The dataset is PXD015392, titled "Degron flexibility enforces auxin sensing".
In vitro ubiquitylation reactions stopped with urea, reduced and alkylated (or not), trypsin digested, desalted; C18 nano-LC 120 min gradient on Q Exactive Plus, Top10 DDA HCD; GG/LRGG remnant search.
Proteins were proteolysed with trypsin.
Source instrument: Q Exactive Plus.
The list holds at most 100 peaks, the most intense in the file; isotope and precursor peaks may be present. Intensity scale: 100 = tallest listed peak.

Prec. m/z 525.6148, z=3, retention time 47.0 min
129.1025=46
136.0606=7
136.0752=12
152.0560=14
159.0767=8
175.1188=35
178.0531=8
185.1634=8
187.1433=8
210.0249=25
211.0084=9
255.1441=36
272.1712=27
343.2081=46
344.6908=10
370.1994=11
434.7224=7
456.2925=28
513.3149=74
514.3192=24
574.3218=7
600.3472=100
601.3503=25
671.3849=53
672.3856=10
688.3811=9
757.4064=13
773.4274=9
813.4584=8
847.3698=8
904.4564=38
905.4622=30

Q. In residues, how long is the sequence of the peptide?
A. 15 residues.

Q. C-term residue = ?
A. R = arginine.

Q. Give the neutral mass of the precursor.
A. 1573.823 Da, calculated as (m/z − 1.00728) × 3.

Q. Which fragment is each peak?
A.
175.1188,y(1) +R
272.1712,y(2) +P
343.2081,y(3) +A
456.2925,y(4) +L
513.3149,y(5) +G
600.3472,y(6) +S
671.3849,y(7) +A
688.3811,b(6)
344.6908,b(6)²⁺
904.4564,b(8) +SE
255.1441,y(2)-NH3
757.4064,b(7)-H2O
159.0767,internal GT
514.3192,y(5) M+1
601.3503,y(6) M+1
672.3856,y(7) M+1
905.4622,b(8) M+1

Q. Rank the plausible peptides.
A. LRIM[Oxidation]GTSEASGLAPR - 0.99

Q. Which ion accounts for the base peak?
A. The ion observed at m/z 600.3472 is y(6). It represents the last 6 residues (SGLAPR), charge 1+.

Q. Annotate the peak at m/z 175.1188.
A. m/z 175.1188 represents y(1), namely the last residue (R), charge 1+.